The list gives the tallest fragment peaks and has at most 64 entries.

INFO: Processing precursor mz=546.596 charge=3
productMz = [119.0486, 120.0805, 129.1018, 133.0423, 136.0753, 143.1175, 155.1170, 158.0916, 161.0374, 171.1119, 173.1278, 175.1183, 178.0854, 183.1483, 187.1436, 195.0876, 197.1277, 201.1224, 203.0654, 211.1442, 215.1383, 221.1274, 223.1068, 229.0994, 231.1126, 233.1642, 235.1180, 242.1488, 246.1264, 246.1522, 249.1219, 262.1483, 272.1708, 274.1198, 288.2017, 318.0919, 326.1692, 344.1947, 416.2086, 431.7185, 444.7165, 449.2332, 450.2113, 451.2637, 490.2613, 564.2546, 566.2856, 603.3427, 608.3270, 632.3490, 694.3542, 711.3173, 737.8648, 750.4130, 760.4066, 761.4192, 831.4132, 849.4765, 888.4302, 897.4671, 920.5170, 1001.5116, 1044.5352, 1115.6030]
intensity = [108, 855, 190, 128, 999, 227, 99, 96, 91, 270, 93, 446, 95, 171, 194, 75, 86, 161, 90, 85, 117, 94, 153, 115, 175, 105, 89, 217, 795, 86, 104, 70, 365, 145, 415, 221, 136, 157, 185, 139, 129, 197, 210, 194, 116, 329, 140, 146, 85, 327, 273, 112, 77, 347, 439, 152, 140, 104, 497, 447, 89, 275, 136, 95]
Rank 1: YSDDLFHQSWIAR
ID confidence: 99%
Mods: none | Molecular formula: C75H104N20O22 | Monoisotopic mass: 1636.7634 Da | Matched intensity: 33% | Cleavages seen: 6 of 12 | Observed mass: 1636.766 Da
Identified fragments:
  175.1183 y1
  246.1522 y2
  632.3490 y5
  760.4066 y6
  897.4671 y7
  449.2332 y7 2+
  1044.5352 y8
  158.0916 y1-NH3
  223.1068 a2
  318.0919 int SDD
  120.0805 Imm-F
  136.0753 Imm-Y

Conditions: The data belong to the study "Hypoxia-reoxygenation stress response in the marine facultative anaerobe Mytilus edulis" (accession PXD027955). Sampled organism(s): Mytilus edulis. Conditions of this sample: material: digestive gland mitochondria; extract: phosphoprotein enrichment; treatment: normoxic control. Digested with trypsin. Spectrometer: Q Exactive.